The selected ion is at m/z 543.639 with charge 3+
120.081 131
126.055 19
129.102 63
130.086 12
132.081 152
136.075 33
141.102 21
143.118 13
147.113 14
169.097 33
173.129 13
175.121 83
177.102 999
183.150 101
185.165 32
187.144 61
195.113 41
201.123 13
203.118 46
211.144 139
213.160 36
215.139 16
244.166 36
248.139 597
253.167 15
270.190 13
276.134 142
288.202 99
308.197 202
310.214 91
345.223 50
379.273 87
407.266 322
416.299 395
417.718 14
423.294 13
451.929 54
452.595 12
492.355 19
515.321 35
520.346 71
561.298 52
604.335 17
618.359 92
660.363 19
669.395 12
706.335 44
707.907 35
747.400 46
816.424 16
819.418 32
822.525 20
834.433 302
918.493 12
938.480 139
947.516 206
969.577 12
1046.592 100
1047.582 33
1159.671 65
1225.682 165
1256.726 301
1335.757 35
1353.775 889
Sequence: (cam)-FAPPLVISESDLRK
P(correct): 70%
Marked peaks: 120.081: immonium F, 129.102: y1-H2O+, 130.086: y1-NH3+, 141.102: internal AP-CO, 147.113: y1+, 169.097: internal AP, 173.129: internal IS-CO, 177.102: a1+, 183.150: internal PL-CO, 185.165: internal LV-CO, 195.113: internal PP, 201.123: internal IS, 211.144: internal PL, 213.160: internal LV, 248.139: a2+, 270.190: internal LR, 276.134: b2+, 308.197: internal PPL, 310.214: internal PLV, 407.266: internal PPLV, 416.299: y3+, 417.718: y7++, 451.929: y12+++, 618.359: y5+, 747.400: y6+, 816.424: y7-H2O+, 834.433: y7+, 947.516: y8+, 1046.592: y9+, 1159.671: y10+, 1256.726: y11+, 1335.757: y12-H2O+, 1353.775: y12+

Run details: Species of origin: Verticillium dahliae JR2. Recorded for this sample: strain: JR2; material: mycelium; medium: simulated xylem medium; time: 2 days; extract: GFP pull-down eluate. The sample was digested using trypsin. Source instrument: Q Exactive HF. Peaks come from MaxQuant's processed lists, in which most multiply charged fragments are given as 1+.